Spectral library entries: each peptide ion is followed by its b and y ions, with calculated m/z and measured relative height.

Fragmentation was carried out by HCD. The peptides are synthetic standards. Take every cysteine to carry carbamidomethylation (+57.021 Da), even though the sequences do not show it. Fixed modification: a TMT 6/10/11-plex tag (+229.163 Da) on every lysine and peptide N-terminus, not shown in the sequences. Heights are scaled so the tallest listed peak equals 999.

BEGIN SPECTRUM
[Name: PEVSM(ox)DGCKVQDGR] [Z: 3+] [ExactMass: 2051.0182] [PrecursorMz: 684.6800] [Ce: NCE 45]
        Mass    abundance   assignment
      175.12          130           y1
      232.14          999           y2
      347.17           50           y3
      456.27          390           b2
      466.28           40         y6++
      475.23           50           y4
      555.33          160           b3
      574.29           60           y5
      574.81          230         y8++
      632.32           20         y9++
      642.37          110           b4
      904.43           10           b6
     1148.60           70           y8
     1263.63           10           y9
END SPECTRUM

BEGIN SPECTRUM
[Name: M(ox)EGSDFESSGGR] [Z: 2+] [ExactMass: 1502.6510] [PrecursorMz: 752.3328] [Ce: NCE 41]
        Mass    abundance   assignment
      175.12          320           y1
      232.14           50           y2
      289.16          130           y3
      376.19          150           y4
      377.21           50           b1
      463.23          549           y5
      471.20           30         y9++
      506.25           20           b2
      563.27           10           b3
      592.27           70           y6
      650.30           20           b4
      739.34          999           y7
      765.33          120           b5
      854.36          130           y8
      912.40           40           b6
      941.40           80           y9
      998.42          370          y10
     1041.44           20           b7
     1127.46          220          y11
     1128.47           80           b8
END SPECTRUM

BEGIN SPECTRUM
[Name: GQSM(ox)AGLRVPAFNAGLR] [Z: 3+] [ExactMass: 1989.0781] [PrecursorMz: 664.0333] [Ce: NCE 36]
        Mass    abundance   assignment
      175.12          436           y1
      287.19           73           b1
      288.20           18           y2
      345.22           18           y3
      415.25           73           b2
      416.26           54           y4
      423.24          182         y8++
      472.77           18         y9++
      502.28           91           b3
      523.78          127         b8++
      530.30           54           y5
      550.82           36        y10++
      573.32           36         b9++
      607.36           18        y11++
      635.87           73        y12++
      649.32           54           b4
      657.36          127        b11++
      671.39          200        y13++
      677.37          109           y6
      720.35           54           b5
      730.90          109        b12++
      748.41          127           y7
      787.92          109        b13++
      788.42          109        y15++
      823.44           36        b14++
      845.46          999           y8
      851.95          182        b15++
      852.45          127        y16++
      890.46           36           b7
      908.49           73        b16++
      944.53          309           y9
END SPECTRUM

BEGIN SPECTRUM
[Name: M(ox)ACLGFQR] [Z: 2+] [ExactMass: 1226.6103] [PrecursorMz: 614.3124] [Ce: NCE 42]
        Mass    abundance   assignment
      175.12          999           y1
      303.18          110           y2
      377.21           80           b1
      448.24           60           b2
      450.25           50           y3
      507.27          160           y4
      608.27          110           b3
      620.35          220           y5
      721.36           40           b4
      778.38           80           b5
      780.38          120           y6
      851.42          380           y7
END SPECTRUM

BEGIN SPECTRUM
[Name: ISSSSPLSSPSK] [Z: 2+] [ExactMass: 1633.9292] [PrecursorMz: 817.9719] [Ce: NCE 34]
        Mass    abundance   assignment
      343.25          629           b1
      376.28          300           y1
      430.29          290           b2
      463.31           50           y2
      472.78           30         y7++
      516.30           10         y8++
      517.32          200           b3
      560.36          999           y3
      604.35          310           b4
      647.39          400           y4
      691.38          589           b5
      734.42          360           y5
      788.44           40           b6
      847.51           70           y6
      901.52          190           b7
      944.56          569           y7
      988.55          190           b8
     1031.59          160           y8
     1075.58          190           b9
     1118.63           90           y9
     1205.66           90          y10
     1259.67           30          b11
     1292.69          270          y11
END SPECTRUM

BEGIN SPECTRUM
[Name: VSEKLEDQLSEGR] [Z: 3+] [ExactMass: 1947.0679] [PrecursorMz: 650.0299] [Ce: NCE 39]
        Mass    abundance   assignment
      175.12          310           y1
      232.14          829           y2
      329.24          310           b1
      361.18           60           y3
      416.27          100           b2
      448.22          110           y4
      451.79          230         b4++
      508.33          160         b5++
      545.31          130           b3
      561.30          100           y5
      572.85          230         b6++
      630.37          999         b7++
      689.36          579           y6
      694.40          380         b8++
      702.39           90        y10++
      750.94          110         b9++
      766.91           30        y11++
      794.45           80        b10++
      804.38          130           y7
      810.43          210        y12++
      858.97           80        b11++
      887.49          120        b12++
      933.43           60           y8
     1046.51           50           y9
     1259.72           10           b7
END SPECTRUM

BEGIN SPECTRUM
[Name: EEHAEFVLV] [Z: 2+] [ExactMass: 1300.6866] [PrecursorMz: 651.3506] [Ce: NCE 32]
        Mass    abundance   assignment
      231.17           60           y2
      348.68           90         b4++
      413.20          739         b5++
      486.73          999         b6++
      488.26           20           b2
      536.27          200         b7++
      592.81           20         b8++
      625.31           40           b3
      696.35           20           b4
      825.39           40           b5
      972.46           30           b6
     1071.53           20           b7
END SPECTRUM

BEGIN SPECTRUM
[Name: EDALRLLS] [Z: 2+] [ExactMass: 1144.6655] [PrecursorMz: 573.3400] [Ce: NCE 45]
        Mass    abundance   assignment
      219.13          110           y2
      394.24           40         y7++
      407.73          839         b5++
      464.28          210         b6++
      474.24          649           b2
      488.32           50           y4
      520.82           90         b7++
      545.28          999           b3
      658.36          390           b4
      672.44          569           y6
      787.47          160           y7
END SPECTRUM

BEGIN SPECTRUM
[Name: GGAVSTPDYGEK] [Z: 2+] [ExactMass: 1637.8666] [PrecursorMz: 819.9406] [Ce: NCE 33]
        Mass    abundance   assignment
      287.19          110           b1
      344.21          110           b2
      376.28          529           y1
      415.25          500           b3
      469.25           30         y6++
      505.32           80           y2
      514.32          569           b4
      562.34          240           y3
      601.35          410           b5
      702.40          599           b6
      725.40          999           y4
      840.43           40           y5
      914.48          609           b8
      937.48          649           y6
     1038.53          140           y7
     1077.54           70           b9
     1125.56          250           y8
     1134.56           40          b10
     1224.63           70           y9
     1263.61           90          b11
     1295.67           20          y10
     1352.69           30          y11
END SPECTRUM

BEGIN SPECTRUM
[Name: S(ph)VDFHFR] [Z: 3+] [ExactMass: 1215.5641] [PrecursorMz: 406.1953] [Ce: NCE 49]
        Mass    abundance   assignment
      175.12          939           y1
      230.13          440         y3++
      303.66           10         y4++
      322.19          999           y2
      397.17          120           b1
      459.25          180           y3
      606.31           40           y4
      721.34           10           y5
END SPECTRUM

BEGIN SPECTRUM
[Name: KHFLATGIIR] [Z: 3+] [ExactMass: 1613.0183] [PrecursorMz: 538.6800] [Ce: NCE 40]
        Mass    abundance   assignment
      175.12          999           y1
      288.20           70           y2
      294.22          240         b1++
      362.75          769         b2++
      436.28          769         b3++
      458.31          130           y4
      492.82          490         b4++
      528.34          330         b5++
      559.36          210           y5
      578.87          220         b6++
      587.43          170           b1
      607.38          889         b7++
      630.39          500           y6
      663.92          170         b8++
      724.49           60           b2
      743.48          569           y7
      871.56           30           b3
      890.55          440           y8
     1027.60          460           y9
END SPECTRUM

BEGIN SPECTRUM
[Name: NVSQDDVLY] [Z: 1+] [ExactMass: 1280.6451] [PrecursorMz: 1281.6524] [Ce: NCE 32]
        Mass    abundance   assignment
      344.21          230           b1
      443.28          220           b2
      530.31          140           b3
      658.37           90           b4
      773.40          280           b5
      888.43          999           b6
      987.49          370           b7
     1100.58          220           b8
END SPECTRUM

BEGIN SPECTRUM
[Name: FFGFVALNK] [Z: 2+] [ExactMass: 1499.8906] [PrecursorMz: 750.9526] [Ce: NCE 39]
        Mass    abundance   assignment
      376.28          599           y1
      377.24          999           b1
      490.32          619           y2
      524.31          450           b2
      581.33          400           b3
      603.40          450           y3
      674.44          699           y4
      728.40          679           b4
      773.51          310           y5
      827.47          450           b5
      898.50          430           b6
      920.58          120           y6
      977.60          320           y7
     1011.59          190           b7
     1124.67          230           y8
     1125.63          200           b8
END SPECTRUM

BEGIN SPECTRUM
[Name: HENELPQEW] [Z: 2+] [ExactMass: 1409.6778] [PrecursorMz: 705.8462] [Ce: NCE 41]
        Mass    abundance   assignment
      205.10          120           y1
      367.23          270           b1
      370.18          220         b4++
      426.72           20         b5++
      496.27          260           b2
      559.25           30           y4
      610.31          410           b3
      739.36          999           b4
      852.44          280           b5
      949.49           10           b6
     1077.55           20           b7
END SPECTRUM